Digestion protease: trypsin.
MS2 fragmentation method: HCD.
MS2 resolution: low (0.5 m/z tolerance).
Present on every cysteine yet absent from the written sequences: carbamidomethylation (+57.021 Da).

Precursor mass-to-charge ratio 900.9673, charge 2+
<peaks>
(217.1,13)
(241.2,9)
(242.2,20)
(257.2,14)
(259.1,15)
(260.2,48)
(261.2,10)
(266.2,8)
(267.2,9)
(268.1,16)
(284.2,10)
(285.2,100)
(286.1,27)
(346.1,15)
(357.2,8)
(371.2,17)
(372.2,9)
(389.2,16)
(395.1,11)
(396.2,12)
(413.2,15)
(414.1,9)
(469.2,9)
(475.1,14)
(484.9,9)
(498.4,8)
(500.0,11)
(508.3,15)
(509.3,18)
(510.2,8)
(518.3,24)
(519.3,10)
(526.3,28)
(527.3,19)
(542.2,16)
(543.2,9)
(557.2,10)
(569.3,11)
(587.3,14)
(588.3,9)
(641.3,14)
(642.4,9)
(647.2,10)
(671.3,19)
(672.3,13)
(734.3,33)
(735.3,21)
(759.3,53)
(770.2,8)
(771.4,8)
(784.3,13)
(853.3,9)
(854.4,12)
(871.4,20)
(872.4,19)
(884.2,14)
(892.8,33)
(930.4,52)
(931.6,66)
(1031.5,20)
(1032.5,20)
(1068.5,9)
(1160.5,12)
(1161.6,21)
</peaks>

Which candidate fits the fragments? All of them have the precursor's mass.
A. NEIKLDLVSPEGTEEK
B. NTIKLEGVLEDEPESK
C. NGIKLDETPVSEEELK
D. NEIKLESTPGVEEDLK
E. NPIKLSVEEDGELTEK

NGIKLDETPVSEEELK (C). Matched fragment ions of the b and y series: 2 for A, 3 for B, 18 for C, 4 for D and 0 for E.

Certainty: 0.99
Assignments:
285.2: b3
759.3: y13^2+
930.4: y8
260.2: y2
734.3: y6
892.8: prec-NH3^2+
526.3: b5
518.3: y4
1031.5: y9
871.4: b8
242.2: y2-H2O
509.3: b5-NH3
371.2: y3-H2O
389.2: y3
268.1: b3-NH3
413.2: b4
508.3: b5-H2O
257.2: a3
641.3: b6
396.2: b4-NH3
1160.5: y10
854.4: b8-NH3
519.3: y4 13C
647.2: y5
267.2: b3-H2O
510.2: b5-NH3 13C
771.4: b14^2+
770.2: b7
498.4: a5